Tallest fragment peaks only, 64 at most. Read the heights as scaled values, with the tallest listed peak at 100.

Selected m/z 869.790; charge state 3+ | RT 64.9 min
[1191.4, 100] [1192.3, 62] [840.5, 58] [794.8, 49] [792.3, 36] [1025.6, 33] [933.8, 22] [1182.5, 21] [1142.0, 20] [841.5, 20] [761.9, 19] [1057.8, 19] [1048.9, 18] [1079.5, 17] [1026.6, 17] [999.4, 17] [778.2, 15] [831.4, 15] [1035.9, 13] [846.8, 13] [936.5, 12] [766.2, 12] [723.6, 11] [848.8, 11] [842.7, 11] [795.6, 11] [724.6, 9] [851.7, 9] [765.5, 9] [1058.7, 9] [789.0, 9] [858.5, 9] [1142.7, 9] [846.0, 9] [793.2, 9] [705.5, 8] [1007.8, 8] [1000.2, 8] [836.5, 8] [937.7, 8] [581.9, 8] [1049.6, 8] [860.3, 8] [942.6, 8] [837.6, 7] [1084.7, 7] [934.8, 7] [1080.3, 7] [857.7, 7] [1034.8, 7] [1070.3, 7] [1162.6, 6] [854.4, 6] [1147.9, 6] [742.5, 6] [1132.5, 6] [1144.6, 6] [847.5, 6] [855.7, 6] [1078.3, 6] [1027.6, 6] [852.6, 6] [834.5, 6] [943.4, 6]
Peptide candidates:
#1 LLSHC(cam)LLVTLASHHPADFTPAVHA, probability 0.99
Formula: C118H183N33O32S; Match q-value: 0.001
Labelled peaks:
[1191.4, 100](y22^2 or b22^2) [1192.3, 62](unassigned) [840.5, 58](b15^2) [794.8, 49](y22^3 or b22^3) [792.3, 36](b14^2) [1025.6, 33](y10) [933.8, 22](b17^2 or y18-H2O^2) [1182.5, 21](unassigned) [1142.0, 20](b21^2) [841.5, 20](unassigned) [761.9, 19](unassigned) [1057.8, 19](b19^2) [1048.9, 18](unassigned) [1079.5, 17](y20^2) [1026.6, 17](y10 isotope) [999.4, 17](y19^2) [778.2, 15](unassigned) [831.4, 15](unassigned) [1035.9, 13](unassigned) [846.8, 13](unassigned) [936.5, 12](b8) [766.2, 12](unassigned) [723.6, 11](b13^2) [848.8, 11](unassigned) [842.7, 11](unassigned) [795.6, 11](unassigned) [724.6, 9](unassigned) [851.7, 9](unassigned) [765.5, 9](unassigned) [1058.7, 9](unassigned) [789.0, 9](unassigned) [858.5, 9](unassigned) [1142.7, 9](unassigned) [846.0, 9](unassigned) [793.2, 9](unassigned) [705.5, 8](unassigned) [1007.8, 8](unassigned) [1000.2, 8](unassigned) [836.5, 8](y16^2) [937.7, 8](unassigned) [581.9, 8](y11^2) [1049.6, 8](unassigned) [860.3, 8](unassigned) [942.6, 8](y18^2) [837.6, 7](unassigned) [1084.7, 7](unassigned) [934.8, 7](unassigned) [1080.3, 7](unassigned) [857.7, 7](unassigned) [1034.8, 7](unassigned) [1070.3, 7](unassigned) [1162.6, 6](y11) [854.4, 6](unassigned) [1147.9, 6](y21^2) [742.5, 6](y7) [1132.5, 6](unassigned) [1144.6, 6](y11-H2O) [847.5, 6](unassigned) [855.7, 6](unassigned) [1078.3, 6](unassigned) [1027.6, 6](unassigned) [852.6, 6](unassigned) [834.5, 6](unassigned) [943.4, 6](unassigned)

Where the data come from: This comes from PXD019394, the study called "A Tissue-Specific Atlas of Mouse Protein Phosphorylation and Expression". This one is from Mus musculus. Conditions of this sample: run type: fraction series; material: brain; extract: whole proteome, in-gel tryptic digest; fraction: 12. Digest: trypsin. Fragmentation: CID; instrument: LTQ Orbitrap. Fragment m/z values are accurate only to about 0.5.